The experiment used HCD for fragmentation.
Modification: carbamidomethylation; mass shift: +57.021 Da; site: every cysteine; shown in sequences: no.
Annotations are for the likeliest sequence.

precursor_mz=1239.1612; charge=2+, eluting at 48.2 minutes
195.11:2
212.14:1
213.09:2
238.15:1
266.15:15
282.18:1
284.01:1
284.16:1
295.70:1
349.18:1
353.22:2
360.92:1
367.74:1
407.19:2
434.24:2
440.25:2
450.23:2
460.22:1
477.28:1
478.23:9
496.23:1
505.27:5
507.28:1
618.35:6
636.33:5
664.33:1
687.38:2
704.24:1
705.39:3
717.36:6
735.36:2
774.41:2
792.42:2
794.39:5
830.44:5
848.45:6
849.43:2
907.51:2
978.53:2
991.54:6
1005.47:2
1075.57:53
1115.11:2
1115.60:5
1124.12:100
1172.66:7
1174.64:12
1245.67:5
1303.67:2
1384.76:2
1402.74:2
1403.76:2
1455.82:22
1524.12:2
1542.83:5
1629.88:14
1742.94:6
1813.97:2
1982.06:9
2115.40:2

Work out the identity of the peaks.
349.18 is y3 +SSR, 636.33 is y6 +SSL, 794.39 is y8 +SA, 978.53 is y10 +AL, 1075.57 is y11 +P, 1174.64 is y12 +V, 1245.67 is y13 +A, 1455.82 is y15 +PL, 1542.83 is y16 +S, 1629.88 is y17 +S, 1742.94 is y18 +L, 1813.97 is y19 +A, 907.51 is y19++, 1982.06 is y21 +PA, 991.54 is y21++, 1124.12 is y24++ +PPA, 496.23 is b5, 664.33 is b7 +PA, 735.36 is b8 +A, 848.45 is b9 +L, 1303.67 is b14, 1402.74 is b15 +V, 1115.11 is y24-H2O++, 1115.60 is y24-NH3++, 213.09 is b2-H2O, 407.19 is b4-H2O, 478.23 is b5-H2O, 717.36 is b8-H2O, 830.44 is b9-H2O, 1384.76 is b15-H2O, 195.11 is int(PP), 266.15 is int(PPA), 353.22 is int(PAAL), 434.24 is int(PPAPA), 440.25 is int(PAALS), 505.27 is int(PPAPAA)

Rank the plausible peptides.
ETPPAPAALSSPLAVPALSASSLSSR
Posterior probability: 0.99